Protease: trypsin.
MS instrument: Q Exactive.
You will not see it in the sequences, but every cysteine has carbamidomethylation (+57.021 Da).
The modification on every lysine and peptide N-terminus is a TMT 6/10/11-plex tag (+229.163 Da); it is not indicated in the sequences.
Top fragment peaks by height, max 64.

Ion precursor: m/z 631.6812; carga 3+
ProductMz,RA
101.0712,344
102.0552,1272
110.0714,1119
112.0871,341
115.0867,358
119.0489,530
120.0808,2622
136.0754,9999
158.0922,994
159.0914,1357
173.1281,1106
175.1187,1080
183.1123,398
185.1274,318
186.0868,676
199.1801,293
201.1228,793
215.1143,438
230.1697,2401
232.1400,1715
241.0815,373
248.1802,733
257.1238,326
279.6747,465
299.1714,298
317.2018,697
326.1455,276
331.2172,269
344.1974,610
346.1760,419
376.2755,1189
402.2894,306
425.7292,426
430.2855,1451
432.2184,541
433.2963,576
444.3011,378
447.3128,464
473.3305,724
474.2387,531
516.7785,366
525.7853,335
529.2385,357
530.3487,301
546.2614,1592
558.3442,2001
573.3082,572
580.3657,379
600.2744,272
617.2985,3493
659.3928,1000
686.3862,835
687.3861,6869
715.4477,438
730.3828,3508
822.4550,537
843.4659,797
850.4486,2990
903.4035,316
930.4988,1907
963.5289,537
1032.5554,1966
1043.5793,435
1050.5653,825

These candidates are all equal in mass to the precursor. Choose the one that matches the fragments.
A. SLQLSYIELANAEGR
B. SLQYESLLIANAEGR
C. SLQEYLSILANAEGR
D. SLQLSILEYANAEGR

C
b and y ions matched: 9 for A, 13 for B, 16 for C and 8 for D.

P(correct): 0.99
Peak labels: {"y1+": 175.12, "y2+": 232.14, "y4+": 432.22, "y5+": 546.26, "y6+": 617.30, "y7+": 730.38, "y8+": 843.47, "y9+": 930.50, "y10+": 1043.58, "b1+": 317.20, "b2+": 430.29, "b3+": 558.34, "b4+": 687.39, "b5+": 850.45, "b6+": 963.53, "b7+": 1050.57, "y1-NH3+": 158.09, "y2-NH3+": 215.11, "y5-NH3+": 529.24, "y6-NH3+": 600.27, "b7-H2O+": 1032.56, "a2+": 402.29, "a3+": 530.35, "a4+": 659.39, "a5+": 822.46, "LS-CO internal": 173.13, "LS-H2O internal": 183.11, "LA internal": 185.13, "AN internal": 186.09, "LS internal": 201.12, "ANA internal": 257.12, "LAN internal": 299.17, "imm Q": 101.07, "imm E": 102.06, "imm R-NH3": 112.09, "imm Y": 136.08, "whole tag": 230.17}